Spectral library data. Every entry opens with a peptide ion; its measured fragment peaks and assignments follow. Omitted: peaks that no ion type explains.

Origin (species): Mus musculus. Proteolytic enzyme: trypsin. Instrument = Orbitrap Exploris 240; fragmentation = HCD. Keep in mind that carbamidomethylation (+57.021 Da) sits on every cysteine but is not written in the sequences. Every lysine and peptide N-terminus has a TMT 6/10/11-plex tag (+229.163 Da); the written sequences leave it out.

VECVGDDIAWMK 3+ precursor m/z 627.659
{133.043, 41} = immonium C(cam);{159.091, 516} = immonium W;{173.055, 57} = int(GD);{230.128, 43} = int(AW-CO);{230.169, 287} = whole tag;{231.061, 19} = int(DD);
{258.123, 53} = int(AW);{288.082, 85} = int(GDD);{301.243, 27} = a1;{329.238, 75} = b1;{338.687, 77} = y3-NH3^2+;{376.275, 711} = y1;
{387.150, 22} = int(VGDD);{458.280, 132} = b2;{507.315, 744} = y2;{590.318, 52} = a3;{618.310, 371} = b3;{689.383, 62} = a4;
{693.394, 448} = y3;{717.379, 230} = b4;{764.431, 286} = y4;{774.400, 67} = b5;{889.426, 148} = b6;{1004.453, 999} = b7;
{1089.544, 22} = a8;{1117.537, 125} = b8;{1188.576, 143} = b9
Chance of being right: 0.99

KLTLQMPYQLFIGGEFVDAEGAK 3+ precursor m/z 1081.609
{120.081, 127} = immonium F;{136.076, 26} = immonium Y;{187.072, 20} = int(GE);{214.155, 26} = int(LQ-CO);{230.170, 200} = whole tag;{233.128, 87} = int(PY-CO);
{233.165, 63} = int(LF-CO);{242.150, 43} = int(LQ);{244.093, 40} = int(GGE);{261.123, 108} = int(PY);{261.159, 36} = int(LF);{292.129, 33} = int(YQ);
{334.140, 22} = int(GEF);{357.176, 22} = int(IGGE);{376.275, 230} = y1;{389.182, 343} = int(PYQ);{389.217, 33} = int(QLF);{391.161, 39} = int(GGEF);
{401.283, 66} = b3^2+;{447.312, 85} = y2;{457.825, 93} = b4^2+;{502.265, 97} = int(PYQL);{504.334, 462} = y3;{520.221, 30} = int(QMPY);
{521.854, 730} = b5^2+;{578.864, 20} = b6-NH3^2+;{587.375, 989} = b6^2+;{587.426, 99} = b1;{615.366, 29} = y4-H2O;{633.376, 201} = y4;
{635.901, 101} = b7^2+;{649.334, 44} = int(PYQLF);{700.511, 83} = b2;{704.412, 456} = y5;{717.432, 407} = b8^2+;{772.948, 54} = b9-NH3^2+;
{773.563, 18} = a3;{781.461, 999} = b9^2+;{801.430, 21} = y6-H2O;{801.559, 99} = b3;{819.440, 408} = y6;{828.992, 18} = b10-H2O^2+;
{829.492, 42} = b10-NH3^2+;{838.004, 437} = b10^2+;{886.650, 50} = a4;{896.631, 22} = b4-H2O;{903.026, 20} = b11-NH3^2+;{911.538, 79} = b11^2+;
{914.643, 166} = b4;{918.508, 206} = y7;{1014.708, 69} = a5;{1042.702, 523} = b5;{1065.576, 187} = y8;{1145.747, 95} = a6;
{1173.743, 566} = b6;{1194.620, 48} = y9;{1251.641, 153} = y10;{1290.652, 42} = y11-H2O;{1308.662, 540} = y11;{1405.872, 40} = a8;
{1421.746, 182} = y12;{1433.862, 88} = b8;{1561.914, 57} = b9;{1568.816, 109} = y13;{1674.996, 24} = b10;{1681.892, 34} = y14
Chance of being right: 0.99

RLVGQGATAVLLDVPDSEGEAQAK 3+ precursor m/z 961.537
{185.092, 21} = int(PD-CO);{199.180, 24} = int(LL-CO);{213.087, 80} = int(PD);{213.159, 20} = int(LV);{227.175, 22} = int(LL);{230.170, 164} = whole tag;
{282.108, 19} = int(PDS-H2O);{300.119, 54} = int(PDS);{342.202, 53} = int(LLD);{376.275, 208} = y1;{429.161, 41} = int(PDSE);{447.312, 237} = y2;
{456.285, 40} = b7^2+;{497.803, 35} = b8-H2O^2+;{506.808, 188} = b8^2+;{533.322, 76} = b9-H2O^2+;{542.327, 588} = b9^2+;{558.344, 36} = y3-NH3;
{575.371, 184} = y3;{591.861, 713} = b10^2+;{598.424, 22} = b3;{615.225, 43} = int(PDSEGE);{621.811, 20} = y10-H2O^2+;{630.816, 83} = y10^2+;
{646.408, 249} = y4;{648.403, 416} = b11^2+;{704.945, 104} = b12^2+;{753.950, 18} = b13-NH3^2+;{762.458, 999} = b13^2+;{775.450, 66} = y5;
{783.502, 21} = b5;{811.992, 35} = b14^2+;{832.472, 250} = y6;{911.562, 29} = b7;{1012.609, 33} = b8;{1048.546, 170} = y8;
{1055.652, 40} = a9;{1066.620, 18} = b9-NH3;{1083.646, 133} = b9;{1154.721, 103} = a10;{1163.573, 91} = y9;{1182.716, 146} = b10;
{1242.617, 43} = y10-H2O;{1260.626, 640} = y10;{1267.804, 56} = a11;{1295.799, 82} = b11;{1359.693, 55} = y11;{1380.888, 21} = a12;
{1408.880, 25} = b12;{1474.722, 59} = y12;{1506.886, 19} = b13-NH3;{1523.910, 383} = b13;{1587.806, 23} = y13;{1622.979, 60} = b14
Chance of being right: 0.99